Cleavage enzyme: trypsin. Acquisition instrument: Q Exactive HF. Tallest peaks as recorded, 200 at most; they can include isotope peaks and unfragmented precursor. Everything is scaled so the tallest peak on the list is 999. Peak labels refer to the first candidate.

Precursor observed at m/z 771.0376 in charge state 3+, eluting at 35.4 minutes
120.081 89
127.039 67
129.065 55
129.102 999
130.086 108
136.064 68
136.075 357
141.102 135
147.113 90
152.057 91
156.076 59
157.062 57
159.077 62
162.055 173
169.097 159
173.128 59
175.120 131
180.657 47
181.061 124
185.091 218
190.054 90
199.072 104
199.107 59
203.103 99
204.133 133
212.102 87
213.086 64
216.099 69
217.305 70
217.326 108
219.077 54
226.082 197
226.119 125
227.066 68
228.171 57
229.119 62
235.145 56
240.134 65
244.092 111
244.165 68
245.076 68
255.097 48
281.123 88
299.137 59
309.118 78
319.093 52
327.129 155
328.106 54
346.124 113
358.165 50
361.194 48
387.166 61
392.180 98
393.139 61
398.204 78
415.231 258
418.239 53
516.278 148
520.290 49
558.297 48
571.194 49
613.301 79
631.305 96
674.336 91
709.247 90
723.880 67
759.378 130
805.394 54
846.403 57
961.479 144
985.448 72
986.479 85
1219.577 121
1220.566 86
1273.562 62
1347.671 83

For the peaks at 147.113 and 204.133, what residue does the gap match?
Taking the difference yields 57.020, in agreement with glycine (G), residue mass 57.021.

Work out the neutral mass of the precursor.
With 1.00728 as the proton mass, (m/z − 1.00728) × 3 = 2310.091 Da.

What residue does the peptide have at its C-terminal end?
K (lysine).

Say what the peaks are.
y1 = 147.113 | y2 = 204.133 | y4 = 415.231 | y5 = 516.278 | y6 = 631.305 | y9 = 961.479 | y11 = 1219.577 | y12 = 1347.671 | y12(2+) = 674.336 | y13(2+) = 723.880 | y14(2+) = 805.394 | b2 = 244.092 | y1-H2O = 129.102 | y1-NH3 = 130.086 | y4-NH3 = 398.204 | y6-H2O = 613.301 | b2-H2O = 226.082 | b2-NH3 = 227.066 | b3-H2O = 327.129 | b5-H2O = 571.194 | a2 = 216.099 | int. TED = 346.124 | int. DLY = 392.180 | imm(Y) = 136.075

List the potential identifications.
  ENTEDLYVKEETTKDTPNGK - 0.99

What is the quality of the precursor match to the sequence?
Computed m/z 771.0360, giving +2.0 ppm error.

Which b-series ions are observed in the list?
b2.